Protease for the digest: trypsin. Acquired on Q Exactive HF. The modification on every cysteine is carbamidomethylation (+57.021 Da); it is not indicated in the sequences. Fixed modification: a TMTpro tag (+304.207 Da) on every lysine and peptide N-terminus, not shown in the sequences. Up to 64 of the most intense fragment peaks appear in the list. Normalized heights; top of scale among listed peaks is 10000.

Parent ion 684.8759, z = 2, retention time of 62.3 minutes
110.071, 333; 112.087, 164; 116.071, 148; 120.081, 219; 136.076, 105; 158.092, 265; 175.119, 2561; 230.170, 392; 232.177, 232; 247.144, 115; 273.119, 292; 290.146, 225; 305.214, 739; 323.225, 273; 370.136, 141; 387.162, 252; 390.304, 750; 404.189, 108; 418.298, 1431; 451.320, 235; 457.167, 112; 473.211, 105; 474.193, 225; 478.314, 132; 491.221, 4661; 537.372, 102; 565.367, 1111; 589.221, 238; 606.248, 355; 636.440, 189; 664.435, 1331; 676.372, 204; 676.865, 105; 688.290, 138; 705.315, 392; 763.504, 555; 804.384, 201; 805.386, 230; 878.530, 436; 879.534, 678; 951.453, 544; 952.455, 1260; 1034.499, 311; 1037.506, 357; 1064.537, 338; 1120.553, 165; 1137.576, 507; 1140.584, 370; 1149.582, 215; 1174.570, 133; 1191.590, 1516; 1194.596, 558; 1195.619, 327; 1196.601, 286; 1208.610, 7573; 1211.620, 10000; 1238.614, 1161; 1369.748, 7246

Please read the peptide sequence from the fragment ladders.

The precursor is at m/z 684.8759, its charge is 2+, and its neutral mass is 1367.737 Da.

In the y series, reading runs from the C-terminus and begins at water plus a proton (19.018):
y1 175.119: +156.101 = R
y2 290.146: +115.027 = D
y3 404.189: +114.043 = N
y4 491.221: +87.032 = S
y5 606.248: +115.027 = D
y6 705.315: +99.067 = V
y7 804.384: +99.069 = V
y8 951.453: +147.069 = F
What is left from the last y ion to MH+: 417.29 = L/I with the terminal +304.21

b ions: N-terminus first, starting mass one proton (1.007):
b1 418.298: +417.291 = L/I with the terminal +304.21
b2 565.367: +147.069 = F
b3 664.435: +99.068 = V
b4 763.504: +99.069 = V
b5 878.530: +115.026 = D

Peptide match IFVVDSNDR; calc. mass 1367.737 Da. Telling L from I takes more than these masses.

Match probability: 0.99
Assignments: Imm-R-NH3 = 112.09; Imm-F = 120.08; y1-NH3 = 158.09; y1 = 175.12; y2-NH3 = 273.12; y2 = 290.15; cleaved tag = 305.21; y3-NH3 = 387.16; a1 = 390.30; y3 = 404.19; b1 = 418.30; y4-H2O = 473.21; y4-NH3 = 474.19; y4 = 491.22; a2 = 537.37; b2 = 565.37; y5-NH3 = 589.22; y5 = 606.25; a3 = 636.44; b3 = 664.44; y6-NH3 = 688.29; y6 = 705.32; b4 = 763.50; y7 = 804.38; b5 = 878.53; y8 = 951.45